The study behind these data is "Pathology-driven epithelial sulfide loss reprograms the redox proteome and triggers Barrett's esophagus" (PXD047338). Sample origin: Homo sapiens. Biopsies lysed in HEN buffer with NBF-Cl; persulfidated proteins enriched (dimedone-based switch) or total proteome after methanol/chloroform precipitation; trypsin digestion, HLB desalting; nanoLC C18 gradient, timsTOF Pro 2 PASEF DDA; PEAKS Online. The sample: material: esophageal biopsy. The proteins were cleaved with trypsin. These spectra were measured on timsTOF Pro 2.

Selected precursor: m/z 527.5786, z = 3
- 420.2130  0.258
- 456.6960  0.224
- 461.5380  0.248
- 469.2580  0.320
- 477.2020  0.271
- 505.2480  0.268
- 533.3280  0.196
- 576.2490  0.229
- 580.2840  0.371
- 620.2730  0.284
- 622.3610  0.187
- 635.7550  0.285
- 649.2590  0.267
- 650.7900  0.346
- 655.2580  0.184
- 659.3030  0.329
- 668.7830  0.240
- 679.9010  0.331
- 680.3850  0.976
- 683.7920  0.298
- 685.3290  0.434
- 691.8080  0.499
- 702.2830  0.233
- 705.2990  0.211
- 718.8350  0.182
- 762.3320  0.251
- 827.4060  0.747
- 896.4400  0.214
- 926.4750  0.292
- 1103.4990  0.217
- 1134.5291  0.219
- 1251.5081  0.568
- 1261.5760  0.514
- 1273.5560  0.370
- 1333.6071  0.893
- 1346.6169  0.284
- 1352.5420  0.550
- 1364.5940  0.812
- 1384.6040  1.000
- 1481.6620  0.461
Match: VVIGM(+15.99)DVAASEFFR with an aluminium ion in place of three protons (+23.958 Da); the site is not settled 0.40
Precursor neutral mass: 1579.714 Da
Fragment annotation: 469.26 y3, 685.33 y5, 827.41 y7, 926.48 y8, 691.81 y12²⁺, 461.54 y12³⁺, 1481.66 y13, 655.26 b6, 580.28 y4-H2O, 1251.51 y11-H2O, 1364.59 y12-H2O